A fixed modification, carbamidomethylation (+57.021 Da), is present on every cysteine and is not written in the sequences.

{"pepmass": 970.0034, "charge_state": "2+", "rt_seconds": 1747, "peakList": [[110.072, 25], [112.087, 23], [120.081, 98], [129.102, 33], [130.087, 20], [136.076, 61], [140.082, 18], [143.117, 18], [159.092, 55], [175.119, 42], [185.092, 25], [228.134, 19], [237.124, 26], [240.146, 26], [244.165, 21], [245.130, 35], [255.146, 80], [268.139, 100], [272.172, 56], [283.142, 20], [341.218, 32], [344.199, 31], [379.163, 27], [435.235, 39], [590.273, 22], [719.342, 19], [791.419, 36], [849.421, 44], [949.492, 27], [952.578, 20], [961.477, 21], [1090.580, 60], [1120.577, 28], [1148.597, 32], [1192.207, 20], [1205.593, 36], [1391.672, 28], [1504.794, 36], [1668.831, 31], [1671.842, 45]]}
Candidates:
  (pyro)-QRPGQGLEWIGWIYPR (99%)
Modifications: cyclisation to pyroglutamate on the N-terminus
Cleavages seen: 8 of 15
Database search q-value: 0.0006
Observed mass: 1937.992 Da
Order not fixed by the main ion series: Q1-R2, P3-E8, W9-I10
Assignments: 112.087 R-NH3 immonium, 136.076 Y immonium, 159.092 W immonium, 175.119 y1, 240.146 a2, 255.146 y2-NH3, 268.139 b2, 272.172 y2, 283.142 int(PGQ), 435.235 y3, 590.273 b6-NH3, 791.419 y6, 849.421 b8, 961.477 prec-NH3++, 1090.580 y8, 1148.597 b10, 1205.593 b11, 1391.672 b12, 1504.794 b13, 1671.842 y14

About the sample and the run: Protease: trypsin. Instrument: Q Exactive HF; fragmentation: HCD.